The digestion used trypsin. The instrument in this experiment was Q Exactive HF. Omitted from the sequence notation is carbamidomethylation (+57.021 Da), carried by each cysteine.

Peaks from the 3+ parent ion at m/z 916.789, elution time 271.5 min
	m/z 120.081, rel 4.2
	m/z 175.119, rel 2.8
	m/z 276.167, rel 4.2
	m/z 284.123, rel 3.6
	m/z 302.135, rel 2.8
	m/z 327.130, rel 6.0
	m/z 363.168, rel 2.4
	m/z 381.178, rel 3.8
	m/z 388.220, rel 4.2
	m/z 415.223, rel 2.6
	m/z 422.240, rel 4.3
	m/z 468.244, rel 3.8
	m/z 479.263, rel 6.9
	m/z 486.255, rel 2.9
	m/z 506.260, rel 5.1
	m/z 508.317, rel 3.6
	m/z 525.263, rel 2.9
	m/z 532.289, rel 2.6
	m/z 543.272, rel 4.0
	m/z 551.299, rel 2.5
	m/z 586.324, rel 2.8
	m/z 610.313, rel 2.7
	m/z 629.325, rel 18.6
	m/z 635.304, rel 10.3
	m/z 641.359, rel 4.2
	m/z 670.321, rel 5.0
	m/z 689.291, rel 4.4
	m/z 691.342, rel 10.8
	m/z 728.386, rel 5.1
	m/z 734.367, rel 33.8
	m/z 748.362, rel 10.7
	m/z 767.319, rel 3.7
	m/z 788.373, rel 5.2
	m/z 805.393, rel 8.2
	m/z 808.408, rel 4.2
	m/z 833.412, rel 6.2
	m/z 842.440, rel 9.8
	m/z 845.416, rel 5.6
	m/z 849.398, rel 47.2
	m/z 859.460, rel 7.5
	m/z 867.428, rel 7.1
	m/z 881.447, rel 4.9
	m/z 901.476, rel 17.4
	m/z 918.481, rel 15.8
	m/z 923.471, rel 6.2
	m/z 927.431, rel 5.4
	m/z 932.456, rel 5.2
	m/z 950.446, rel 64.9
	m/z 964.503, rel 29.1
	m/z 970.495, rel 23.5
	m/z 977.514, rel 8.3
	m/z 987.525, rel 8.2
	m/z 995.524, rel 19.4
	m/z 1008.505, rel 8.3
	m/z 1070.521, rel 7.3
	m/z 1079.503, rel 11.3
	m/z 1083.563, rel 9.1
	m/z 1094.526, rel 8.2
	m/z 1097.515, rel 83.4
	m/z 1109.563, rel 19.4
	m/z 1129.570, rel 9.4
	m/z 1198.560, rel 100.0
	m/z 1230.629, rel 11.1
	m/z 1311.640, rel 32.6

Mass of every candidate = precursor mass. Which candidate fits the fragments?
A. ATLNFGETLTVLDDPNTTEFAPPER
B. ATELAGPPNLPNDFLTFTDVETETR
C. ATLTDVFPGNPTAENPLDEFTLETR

Option B.

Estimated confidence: 99%
Fragment matches: immonium F (120.081), y1 (175.119), y2 (276.167), b3-18 (284.123), b3 (302.135), internal-PND (327.130), b4 (415.223), internal-PPNL (422.240), b5-18 (468.244), b5 (486.255), y4 (506.260), b6-18 (525.263), b6 (543.272), y5 (635.304), y6 (734.367), b9-18 (833.412), y7 (849.398), y8 (950.446), b10 (964.503), y9-18 (1079.503), y19-18^2 (1094.526), y9 (1097.515), y10 (1198.560), y11 (1311.640)